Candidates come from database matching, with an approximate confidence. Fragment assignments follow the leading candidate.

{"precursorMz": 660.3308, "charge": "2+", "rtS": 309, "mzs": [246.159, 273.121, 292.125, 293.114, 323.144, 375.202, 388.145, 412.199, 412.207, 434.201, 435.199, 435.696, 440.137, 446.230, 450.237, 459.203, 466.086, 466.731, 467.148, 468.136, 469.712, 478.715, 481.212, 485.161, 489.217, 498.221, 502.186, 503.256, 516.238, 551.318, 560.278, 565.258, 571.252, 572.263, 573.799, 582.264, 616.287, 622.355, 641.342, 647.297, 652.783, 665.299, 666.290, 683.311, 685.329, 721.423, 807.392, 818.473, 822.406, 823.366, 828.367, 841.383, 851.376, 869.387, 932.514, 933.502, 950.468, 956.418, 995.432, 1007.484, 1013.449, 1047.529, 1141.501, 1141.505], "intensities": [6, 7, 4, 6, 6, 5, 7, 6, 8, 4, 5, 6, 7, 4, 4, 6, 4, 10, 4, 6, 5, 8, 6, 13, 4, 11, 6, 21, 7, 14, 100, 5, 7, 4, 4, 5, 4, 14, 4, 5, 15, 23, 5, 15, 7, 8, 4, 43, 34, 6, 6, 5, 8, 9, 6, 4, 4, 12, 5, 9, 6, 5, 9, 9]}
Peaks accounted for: y4 551.318, y5 +A 622.355, y6 +V 721.423, y7 +P 818.473, y8 +N 932.514, y9 +D 1047.529, b3 +SAN 273.121, b4 +D 388.145, b5 +N 502.186, b5-17 485.161
Best match: SANDNPVAYQLK
Confidence: 0.99
Chemical formula: C57H90N16O20; Calculated mass: 1318.6517 Da; Precursor error: -3.5 ppm; Intensity explained: 20%; Bonds covered: 6 of 11; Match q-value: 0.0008; Organism: Acetivibrio thermocellus; Order not shown by the fragments: S1-N3, Y9-K12

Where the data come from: organism=Acetivibrio thermocellus DSM 2360. Experimental condition: strain: DSM 2360; material: secretome; medium: MTC medium with cellobiose. The digest was prepared with trypsin. Measurements were performed with timsTOF HT as the instrument.